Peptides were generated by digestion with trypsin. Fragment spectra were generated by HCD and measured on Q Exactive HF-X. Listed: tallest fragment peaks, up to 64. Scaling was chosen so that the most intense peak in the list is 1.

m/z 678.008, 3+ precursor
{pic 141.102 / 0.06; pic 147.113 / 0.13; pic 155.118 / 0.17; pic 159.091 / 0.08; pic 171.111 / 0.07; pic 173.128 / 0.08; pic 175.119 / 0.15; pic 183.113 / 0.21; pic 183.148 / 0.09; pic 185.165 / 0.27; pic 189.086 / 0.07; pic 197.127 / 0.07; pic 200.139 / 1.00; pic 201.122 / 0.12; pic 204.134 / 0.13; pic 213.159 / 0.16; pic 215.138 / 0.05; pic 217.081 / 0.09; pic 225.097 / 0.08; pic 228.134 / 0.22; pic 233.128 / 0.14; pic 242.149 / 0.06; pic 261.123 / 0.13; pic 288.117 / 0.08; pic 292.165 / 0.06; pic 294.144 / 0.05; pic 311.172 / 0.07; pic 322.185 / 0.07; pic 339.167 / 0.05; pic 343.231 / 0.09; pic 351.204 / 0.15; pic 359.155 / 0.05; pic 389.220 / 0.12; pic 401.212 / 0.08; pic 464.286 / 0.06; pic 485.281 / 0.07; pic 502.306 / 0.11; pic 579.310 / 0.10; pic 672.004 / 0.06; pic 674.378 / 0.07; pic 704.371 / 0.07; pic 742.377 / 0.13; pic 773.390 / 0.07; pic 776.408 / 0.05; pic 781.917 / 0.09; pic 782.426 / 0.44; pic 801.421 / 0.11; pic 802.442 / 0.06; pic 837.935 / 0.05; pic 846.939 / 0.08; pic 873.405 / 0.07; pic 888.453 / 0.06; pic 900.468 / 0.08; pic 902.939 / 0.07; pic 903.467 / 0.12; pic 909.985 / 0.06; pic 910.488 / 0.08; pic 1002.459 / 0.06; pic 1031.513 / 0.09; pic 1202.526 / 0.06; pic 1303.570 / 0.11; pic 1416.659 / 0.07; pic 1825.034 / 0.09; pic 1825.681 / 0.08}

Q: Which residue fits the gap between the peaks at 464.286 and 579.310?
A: A residue mass of 115.027, that of aspartate (D), matches the observed gap of 115.024.

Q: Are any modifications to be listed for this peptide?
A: None.

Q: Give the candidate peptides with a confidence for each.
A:
  NLPYKITAEEMYDIFGK | 0.99

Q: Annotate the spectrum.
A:
147.113,y1
204.134,y2
351.204,y3
464.286,y4
579.310,y5
742.377,y6
873.405,y7
1002.459,y8
1202.526,y10
1303.570,y11
1416.659,y12
902.939,y15^2
228.134,b2
200.139,a2
672.004,p-H2O^3
343.231,KIT internal
389.220,PYK internal

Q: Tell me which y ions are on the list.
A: y1, y2, y3, y4, y5, y6, y7, y8, y10, y11, y12 and y15.

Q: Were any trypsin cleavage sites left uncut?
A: Cleavage did not occur after K5; the total is 1.